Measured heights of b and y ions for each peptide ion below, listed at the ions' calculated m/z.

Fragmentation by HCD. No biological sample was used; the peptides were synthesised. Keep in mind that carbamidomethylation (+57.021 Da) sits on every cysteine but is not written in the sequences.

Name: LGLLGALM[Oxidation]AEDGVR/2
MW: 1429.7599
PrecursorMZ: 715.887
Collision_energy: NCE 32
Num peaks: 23
171.11 17 b2+
175.12 9 y1+
284.20 89 b3+
331.21 37 y3+
397.18 3 y7++
397.28 5 b4+
446.24 12 y4+
453.72 7 y8++
454.30 3 b5+
489.24 2 y9++
517.75 4 y10++
525.34 11 b6+
574.29 18 y11++
575.28 13 y5+
630.83 2 y12++
638.42 2 b7+
646.32 34 y6+
793.35 40 y7+
906.43 36 y8+
977.47 22 y9+
1034.49 100 y10+
1147.58 18 y11+
1317.68 2 y13+

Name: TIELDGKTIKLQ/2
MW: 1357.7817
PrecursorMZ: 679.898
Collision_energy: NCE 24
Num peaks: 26
147.08 50 y1+
215.14 67 b2+
260.16 60 y2+
344.18 57 b3+
388.26 27 y3+
394.26 2 y7++
451.77 3 y8++
457.27 13 b4+
501.34 7 y4+
508.31 24 y9++
550.32 7 b10++
572.29 19 b5+
572.83 100 y10++
602.39 21 y5+
606.86 69 b11++
629.37 8 y11++
730.48 4 y6+
757.41 7 b7+
787.50 23 y7+
858.46 5 b8+
902.53 23 y8+
971.54 11 b9+
1015.61 15 y9+
1099.64 15 b10+
1144.66 27 y10+
1212.72 15 b11+

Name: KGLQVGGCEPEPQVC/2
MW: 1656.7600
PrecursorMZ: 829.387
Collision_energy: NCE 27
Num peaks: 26
179.05 29 y1+
278.12 27 y2+
299.21 2 b3+
406.18 2 y3+
427.27 4 b4+
503.23 73 y4+
513.76 2 b10++
526.33 11 b5+
578.28 4 b11++
583.36 3 b6+
626.80 4 b12++
632.27 1 y5+
640.38 2 b7+
690.83 22 b13++
729.32 13 y6+
740.37 20 b14++
800.41 5 b8+
858.37 2 y7+
929.45 34 b9+
1026.50 2 b10+
1132.44 3 y10+
1155.55 100 b11+
1231.51 1 y11+
1252.60 2 b12+
1380.66 17 b13+
1479.73 7 b14+

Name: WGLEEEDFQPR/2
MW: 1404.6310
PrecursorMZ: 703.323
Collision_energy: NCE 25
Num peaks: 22
175.12 4 y1+
244.11 92 b2+
272.17 98 y2+
357.19 38 b3+
400.23 32 y3+
460.71 1 y7++
486.23 30 b4+
525.23 3 y8++
547.30 43 y4+
581.77 18 y9++
610.28 2 y10++
615.28 12 b5+
662.33 56 y5+
744.32 7 b6+
791.37 81 y6+
859.35 10 b7+
920.41 100 y7+
1006.42 5 b8+
1049.45 96 y8+
1134.47 10 b9+
1162.54 33 y9+
1219.56 55 y10+

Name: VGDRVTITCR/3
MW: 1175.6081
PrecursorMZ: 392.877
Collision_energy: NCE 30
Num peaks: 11
175.12 3 y1+
335.15 3 y2+
428.23 2 b4+
436.20 13 y3+
453.25 10 y7++
510.77 7 y8++
539.28 100 y9++
549.28 5 y4+
628.34 4 b6+
650.33 5 y5+
749.40 3 y6+

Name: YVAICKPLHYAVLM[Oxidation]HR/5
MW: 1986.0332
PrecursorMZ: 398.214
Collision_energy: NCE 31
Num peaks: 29
156.59 8 y2++
175.12 100 y1+
230.11 4 y3++
263.14 44 b2+
286.65 19 y4++
312.18 74 y2+
334.18 28 b3+
336.19 15 y5++
368.20 10 b6++
371.71 20 y6++
416.72 5 b7++
418.23 8 y10+++
447.26 5 b4+
453.24 16 y7++
459.21 47 y3+
473.26 6 b8++
514.27 35 y12+++
521.77 58 y8++
541.79 15 b9++
572.30 72 y4+
578.31 15 y9++
623.33 4 b10++
626.83 61 y10++
671.37 46 y5+
690.88 24 y11++
742.40 73 y6+
770.90 33 y12++
905.47 48 y7+
1042.53 10 y8+

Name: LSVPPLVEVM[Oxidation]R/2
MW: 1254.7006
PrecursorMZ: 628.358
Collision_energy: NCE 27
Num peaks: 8
201.12 2 b2+
430.24 4 y7++
478.77 100 y8++
528.30 2 y9++
550.27 1 y4+
649.33 1 y5+
859.47 7 y7+
956.52 12 y8+

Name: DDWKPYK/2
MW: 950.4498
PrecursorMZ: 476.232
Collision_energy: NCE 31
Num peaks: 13
147.11 31 y1+
231.06 17 b2+
310.18 16 y2+
361.21 44 y5++
407.23 100 y3+
417.14 6 b3+
418.72 20 y6++
535.32 35 y4+
545.24 1 b4+
642.29 6 b5+
721.40 22 y5+
805.35 4 b6+
836.43 4 y6+